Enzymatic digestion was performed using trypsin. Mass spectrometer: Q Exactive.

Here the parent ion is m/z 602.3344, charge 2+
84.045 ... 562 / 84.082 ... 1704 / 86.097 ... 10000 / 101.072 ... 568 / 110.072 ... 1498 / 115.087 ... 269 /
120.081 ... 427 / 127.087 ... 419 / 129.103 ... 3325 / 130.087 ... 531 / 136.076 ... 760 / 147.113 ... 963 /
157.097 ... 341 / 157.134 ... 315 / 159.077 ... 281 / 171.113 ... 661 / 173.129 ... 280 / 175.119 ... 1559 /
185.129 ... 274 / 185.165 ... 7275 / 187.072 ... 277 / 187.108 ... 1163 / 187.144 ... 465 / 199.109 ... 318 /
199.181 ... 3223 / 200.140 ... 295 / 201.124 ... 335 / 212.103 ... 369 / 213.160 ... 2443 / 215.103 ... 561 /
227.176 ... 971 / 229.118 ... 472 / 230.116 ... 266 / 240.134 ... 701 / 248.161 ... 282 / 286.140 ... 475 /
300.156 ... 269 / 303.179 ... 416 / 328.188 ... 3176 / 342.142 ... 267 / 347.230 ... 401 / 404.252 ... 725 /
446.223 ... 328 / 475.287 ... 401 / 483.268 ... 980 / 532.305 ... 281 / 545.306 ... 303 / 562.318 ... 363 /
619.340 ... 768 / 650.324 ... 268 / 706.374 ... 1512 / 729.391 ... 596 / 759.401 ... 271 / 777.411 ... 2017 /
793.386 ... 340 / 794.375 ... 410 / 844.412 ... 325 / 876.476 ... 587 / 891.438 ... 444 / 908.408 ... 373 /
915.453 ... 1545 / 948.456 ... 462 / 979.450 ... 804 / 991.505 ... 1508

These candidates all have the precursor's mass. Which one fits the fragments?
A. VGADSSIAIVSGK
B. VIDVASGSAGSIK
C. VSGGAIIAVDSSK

Best fit: B

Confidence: 99%
Fragment assignments:
mz,ion
147.113,y1
347.230,y3
404.252,y4
475.287,y5
562.318,y6
619.340,y7
706.374,y8
777.411,y9
876.476,y10
991.505,y11
213.160,b2
328.188,b3
129.103,y1-H2O
130.087,y1-NH3
759.401,y9-H2O
185.165,a2
159.077,internal-AS
171.113,internal-VA
173.129,internal-SI-CO
187.108,internal-DV-CO
201.124,internal-SI
215.103,internal-DV
229.118,internal-ID
286.140,internal-DVA
84.082,K-NH3 immonium
86.097,L/I immonium